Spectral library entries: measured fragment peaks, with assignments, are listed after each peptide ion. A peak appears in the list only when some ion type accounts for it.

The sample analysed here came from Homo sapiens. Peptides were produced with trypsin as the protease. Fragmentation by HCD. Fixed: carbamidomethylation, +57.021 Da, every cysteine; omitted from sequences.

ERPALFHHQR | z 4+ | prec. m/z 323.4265
110.072 43 imm. H
112.087 8 imm. R-NH3
120.081 29 imm. F
175.119 16 y1
220.622 15 y3++
257.140 11 FH-CO internal
268.141 61 b2-H2O
269.125 20 b2-NH3
275.126 5 HH internal
285.135 38 FH internal
286.152 17 b2
289.151 82 y4++
303.177 23 y2
335.852 7 y8+++
362.686 67 y5++
365.194 20 b3-H2O
387.885 7 y9+++
398.219 5 LFH internal
419.227 25 y6++
423.210 5 y3-NH3
426.246 7 a4
436.231 74 b4-H2O
440.237 100 y3
454.242 19 b4
549.314 6 b5-H2O
577.296 29 y4
724.364 10 y5
Estimated confidence: 99%